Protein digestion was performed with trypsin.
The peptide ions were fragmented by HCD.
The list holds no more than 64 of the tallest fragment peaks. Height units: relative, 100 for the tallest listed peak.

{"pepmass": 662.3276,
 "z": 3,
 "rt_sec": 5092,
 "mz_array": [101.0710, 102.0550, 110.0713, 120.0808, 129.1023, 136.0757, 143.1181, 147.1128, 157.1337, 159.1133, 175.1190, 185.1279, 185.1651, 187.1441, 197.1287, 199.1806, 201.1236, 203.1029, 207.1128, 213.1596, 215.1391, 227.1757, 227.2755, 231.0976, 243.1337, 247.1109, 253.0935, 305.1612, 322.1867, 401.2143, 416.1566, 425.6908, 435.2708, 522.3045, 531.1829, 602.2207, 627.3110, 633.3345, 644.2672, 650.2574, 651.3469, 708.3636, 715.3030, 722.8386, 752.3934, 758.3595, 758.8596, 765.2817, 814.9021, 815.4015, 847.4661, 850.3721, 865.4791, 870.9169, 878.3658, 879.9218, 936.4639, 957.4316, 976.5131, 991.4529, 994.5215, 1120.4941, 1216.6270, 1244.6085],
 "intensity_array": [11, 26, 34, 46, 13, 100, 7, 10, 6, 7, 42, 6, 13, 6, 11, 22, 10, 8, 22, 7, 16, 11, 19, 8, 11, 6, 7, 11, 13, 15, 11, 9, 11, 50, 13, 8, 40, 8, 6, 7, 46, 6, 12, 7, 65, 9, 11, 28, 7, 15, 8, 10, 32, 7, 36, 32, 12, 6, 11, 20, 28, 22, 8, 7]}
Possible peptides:
#1 YADYHDLIELTESLFR (secure)
Formula: C91H133N21O29
Monoisotopic mass: 1983.9578 Da
Precursor error: +1.6 ppm
Share of listed intensity explained: 71%
Cleavages seen: 11 of 15
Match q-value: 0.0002
Neutral mass: 1983.961 Da
Cleavage: one end was not made by the enzyme
Order taken from the database: Y1-H5
Peak annotations: 102.0550 is imm(E), 110.0713 is imm(H), 120.0808 is imm(F), 136.0757 is imm(Y), 175.1190 is y1, 187.1441 is LT-CO internal, 197.1287 is LT-H2O internal, 199.1806 is LI-CO internal, 201.1236 is SL internal, 203.1029 is TE-CO internal, 207.1128 is a2, 215.1391 is LT internal, 227.1757 is LI internal, 231.0976 is TE internal, 243.1337 is IE internal, 253.0935 is HD internal, 305.1612 is y2-NH3, 322.1867 is y2, 416.1566 is DYH internal, 435.2708 is y3, 522.3045 is y4, 531.1829 is DYHD internal, 633.3345 is y5-H2O, 650.2574 is b5, 651.3469 is y5, 752.3934 is y6, 765.2817 is b6, 847.4661 is y7-H2O, 850.3721 is a7, 865.4791 is y7, 878.3658 is b7, 976.5131 is y8-H2O, 991.4529 is b8, 994.5215 is y8, 1120.4941 is b9